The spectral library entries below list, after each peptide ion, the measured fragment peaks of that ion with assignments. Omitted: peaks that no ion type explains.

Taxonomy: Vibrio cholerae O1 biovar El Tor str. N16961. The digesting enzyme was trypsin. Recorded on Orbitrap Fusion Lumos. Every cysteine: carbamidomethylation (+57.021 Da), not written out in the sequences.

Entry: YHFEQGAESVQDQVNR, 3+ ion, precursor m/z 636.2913
101.07/15% "Q immonium"
102.05/12% "E immonium"
110.07/17% "H immonium"
120.08/18% "F immonium"
136.08/100% "Y immonium"
158.09/9% "y1-NH3"
175.12/35% "y1"
289.16/11% "y2"
516.29/19% "y4"
631.32/56% "y5"
742.35/21% "y6-NH3"
759.38/67% "y6"
762.32/18% "b6"
833.36/18% "b7"
962.40/10% "b8"
1031.42/20% "b9-H2O"
1049.44/11% "b9"
Confidence: confident

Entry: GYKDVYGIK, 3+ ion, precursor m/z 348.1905
129.10/37% "y1-H2O"
130.09/25% "y1-NH3"
136.08/100% "Y immonium"
143.12/17% "GI-CO internal"
147.11/38% "y1"
171.11/2% "GI internal"
187.11/2% "DV-CO internal"
193.10/24% "a2"
215.10/1% "DV internal"
221.09/5% "b2"
240.65/1% "y4(2+)"
244.13/6% "KD internal"
260.20/5% "y2"
292.17/3% "YK internal"
317.22/32% "y3"
331.18/2% "b3-H2O"
343.20/5% "KDV internal"
403.23/2% "y7-NH3(2+)"
407.19/3% "YKD internal"
435.19/3% "DVYG internal"
446.20/6% "b4-H2O"
464.21/21% "b4"
480.28/11% "y4"
535.29/5% "a5"
545.27/2% "b5-H2O"
563.28/12% "b5"
694.38/5% "y6"
Confidence: confident

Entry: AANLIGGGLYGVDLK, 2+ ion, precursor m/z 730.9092
115.09/6% "a2"
129.10/6% "y1-H2O"
136.08/4% "Y immonium"
143.08/11% "b2"
147.11/7% "y1"
186.09/7% "AN internal"
199.18/7% "LI-CO internal"
200.14/17% "NL-CO internal"
227.17/3% "LI internal"
228.13/10% "NL internal"
257.12/88% "b3"
260.20/11% "y2"
272.12/4% "GVD internal"
285.16/4% "IGGG internal"
299.17/8% "ANL internal"
341.22/5% "NLI internal"
342.21/37% "a4"
370.21/44% "b4"
375.22/18% "y3"
395.23/4% "y7-H2O(2+)"
435.19/7% "YGVD internal"
455.30/4% "a5"
466.26/3% "b5-NH3"
474.29/5% "y4"
483.29/5% "b5"
531.31/21% "y5"
694.38/16% "y6"
807.47/4% "y7"
864.48/8% "y8"
921.51/16% "y9"
978.53/100% "y10"
1091.61/43% "y11"
1204.69/5% "y12"
Confidence: confident